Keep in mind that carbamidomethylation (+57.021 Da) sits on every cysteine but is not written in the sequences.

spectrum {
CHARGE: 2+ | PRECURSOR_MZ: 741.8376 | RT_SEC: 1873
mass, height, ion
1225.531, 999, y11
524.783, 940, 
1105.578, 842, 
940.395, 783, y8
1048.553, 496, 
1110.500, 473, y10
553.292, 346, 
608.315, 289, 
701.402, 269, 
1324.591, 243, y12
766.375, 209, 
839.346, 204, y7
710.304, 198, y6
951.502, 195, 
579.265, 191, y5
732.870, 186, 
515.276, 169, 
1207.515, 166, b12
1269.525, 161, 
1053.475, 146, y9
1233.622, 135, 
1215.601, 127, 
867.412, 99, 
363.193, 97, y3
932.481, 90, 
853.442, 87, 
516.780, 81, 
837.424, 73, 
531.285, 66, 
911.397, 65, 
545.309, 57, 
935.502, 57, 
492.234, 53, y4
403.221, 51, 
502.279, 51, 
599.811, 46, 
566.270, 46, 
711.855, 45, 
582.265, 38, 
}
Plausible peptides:
1) SAVDGLTEMSESEK [99%]
Mods: none | Calculated monoisotopic mass: 1481.6556 Da | Precursor mass error: +3.4 ppm | Matched intensity: 40% | Bond coverage: 11 of 13 | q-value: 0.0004 | Order not fixed by the main ion series: S1-A2, E13-K14

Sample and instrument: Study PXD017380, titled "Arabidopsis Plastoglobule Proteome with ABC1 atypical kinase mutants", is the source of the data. The specimen is from Arabidopsis thaliana. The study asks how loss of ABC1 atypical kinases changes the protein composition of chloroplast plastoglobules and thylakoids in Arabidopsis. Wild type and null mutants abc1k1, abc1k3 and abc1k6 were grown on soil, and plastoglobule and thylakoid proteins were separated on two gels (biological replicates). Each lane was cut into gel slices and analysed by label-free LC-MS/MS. The digest was prepared with trypsin. The instrument was Q Exactive.